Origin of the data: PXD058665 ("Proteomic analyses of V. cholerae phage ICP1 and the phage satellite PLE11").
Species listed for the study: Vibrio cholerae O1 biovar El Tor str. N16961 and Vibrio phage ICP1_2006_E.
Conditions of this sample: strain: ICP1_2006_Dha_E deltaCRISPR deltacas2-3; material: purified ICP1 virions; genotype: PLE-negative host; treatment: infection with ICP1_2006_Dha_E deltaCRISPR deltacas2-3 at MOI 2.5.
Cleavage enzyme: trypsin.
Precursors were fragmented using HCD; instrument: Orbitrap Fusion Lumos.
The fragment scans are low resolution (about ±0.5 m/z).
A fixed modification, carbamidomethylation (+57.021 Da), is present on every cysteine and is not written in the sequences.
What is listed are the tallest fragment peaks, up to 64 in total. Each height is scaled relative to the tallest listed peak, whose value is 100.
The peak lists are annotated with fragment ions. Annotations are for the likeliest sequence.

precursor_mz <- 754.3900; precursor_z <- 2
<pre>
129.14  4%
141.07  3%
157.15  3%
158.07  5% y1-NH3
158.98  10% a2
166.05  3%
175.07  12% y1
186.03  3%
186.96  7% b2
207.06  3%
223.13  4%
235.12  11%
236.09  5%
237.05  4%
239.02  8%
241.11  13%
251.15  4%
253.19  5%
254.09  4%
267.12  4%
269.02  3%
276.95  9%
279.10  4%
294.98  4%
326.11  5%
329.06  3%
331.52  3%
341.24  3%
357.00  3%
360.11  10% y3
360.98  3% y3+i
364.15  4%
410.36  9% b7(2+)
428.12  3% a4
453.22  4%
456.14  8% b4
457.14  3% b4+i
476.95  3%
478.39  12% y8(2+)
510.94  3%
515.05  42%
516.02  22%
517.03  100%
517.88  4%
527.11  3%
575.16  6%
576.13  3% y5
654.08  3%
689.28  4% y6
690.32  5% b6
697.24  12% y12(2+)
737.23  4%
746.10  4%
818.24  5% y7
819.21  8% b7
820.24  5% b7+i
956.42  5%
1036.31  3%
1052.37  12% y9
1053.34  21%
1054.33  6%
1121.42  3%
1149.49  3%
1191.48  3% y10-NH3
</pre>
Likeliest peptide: DALRPHELSQ[+0.9840]GQR
Chance of being right: 0.70
Other candidates: DALRPHELSQGQ[+0.9840]R (0.25)
From protein: Uncharacterized protein ORF127 (ORF127, F1D1F0)